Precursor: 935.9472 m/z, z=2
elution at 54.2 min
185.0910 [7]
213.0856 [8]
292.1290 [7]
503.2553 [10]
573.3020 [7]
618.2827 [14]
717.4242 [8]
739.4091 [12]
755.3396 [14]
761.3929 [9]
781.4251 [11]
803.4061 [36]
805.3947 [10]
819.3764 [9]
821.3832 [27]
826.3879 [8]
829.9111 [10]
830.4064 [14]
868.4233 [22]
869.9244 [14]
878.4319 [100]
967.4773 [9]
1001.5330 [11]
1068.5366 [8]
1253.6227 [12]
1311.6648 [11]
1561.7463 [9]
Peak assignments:
185.0910 → a2+
213.0856 → b2+
292.1290 → b3-H2O+
503.2553 → y4+
573.3020 → internal PPSYK
618.2827 → y5+
755.3396 → y6+
821.3832 → y14-NH3++
829.9111 → y14++
830.4064 → y14++ 13C
868.4233 → y7+
869.9244 → y15-NH3++
878.4319 → y15++
1068.5366 → y9+
1253.6227 → b11+
1311.6648 → y11+
1561.7463 → y13+
Hits:
1) DPPSYKDTVLHDNNQK, probability 0.99
Chemical formula: C80H123N23O29; Precursor neutral mass: 1869.880 Da; Residues the ladder does not order: S4-Y5, K6-D7, T8-V9, N13-K16

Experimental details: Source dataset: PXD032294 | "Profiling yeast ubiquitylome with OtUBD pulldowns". Material from Saccharomyces cerevisiae was analysed. Digested with trypsin. Source instrument: Q Exactive.